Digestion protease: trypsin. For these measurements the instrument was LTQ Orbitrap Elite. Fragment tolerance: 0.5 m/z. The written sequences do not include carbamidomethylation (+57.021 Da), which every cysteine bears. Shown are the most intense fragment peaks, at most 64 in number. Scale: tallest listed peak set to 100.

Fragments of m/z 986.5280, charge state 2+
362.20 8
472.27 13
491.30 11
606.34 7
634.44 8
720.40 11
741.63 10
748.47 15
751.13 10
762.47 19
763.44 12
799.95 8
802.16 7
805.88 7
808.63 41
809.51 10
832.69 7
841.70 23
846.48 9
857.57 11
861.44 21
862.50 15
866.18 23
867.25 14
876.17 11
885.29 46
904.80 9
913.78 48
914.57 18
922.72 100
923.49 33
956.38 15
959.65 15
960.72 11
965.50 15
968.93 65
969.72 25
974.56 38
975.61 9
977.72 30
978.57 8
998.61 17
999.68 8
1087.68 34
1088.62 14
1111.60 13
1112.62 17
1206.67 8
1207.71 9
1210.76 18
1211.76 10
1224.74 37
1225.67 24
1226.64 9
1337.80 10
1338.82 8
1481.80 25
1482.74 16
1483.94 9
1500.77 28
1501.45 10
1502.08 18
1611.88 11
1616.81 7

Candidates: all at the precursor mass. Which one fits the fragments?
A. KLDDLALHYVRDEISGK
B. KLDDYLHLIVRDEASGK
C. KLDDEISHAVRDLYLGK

Choice B (KLDDYLHLIVRDEASGK). b and y ions matched in the spectrum: 10 for A, 25 for B and 8 for C.

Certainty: confident
Assigned peaks:
- y4, 362.20
- y5, 491.30
- y6, 606.34
- y7, 762.47
- y8, 861.44
- y9, 974.56
- y10, 1087.68
- y11, 1224.74
- y12, 1337.80
- y13, 1500.77
- y13^2, 751.13
- y14^2, 808.63
- y15^2, 866.18
- y16^2, 922.72
- b4, 472.27
- b6, 748.47
- b8, 998.61
- b9, 1111.60
- b10, 1210.76
- b12, 1481.80
- b12^2, 741.63
- b13^2, 805.88
- b14^2, 841.70
- b15^2, 885.29
- y11-H2O, 1206.67
- y11-NH3, 1207.71
- b14-H2O^2, 832.69
- a6, 720.40
- b16^2 or y16-H2O^2, 913.78
- prec-H2O^2, 977.72
- y7 iso1, 763.44
- y9 iso1, 975.61
- b8 iso1, 999.68
- y10 iso1, 1088.62
- b10 iso1, 1211.76
- y11 iso1, 1225.67
- y12 iso1, 1338.82
- b12 iso1, 1482.74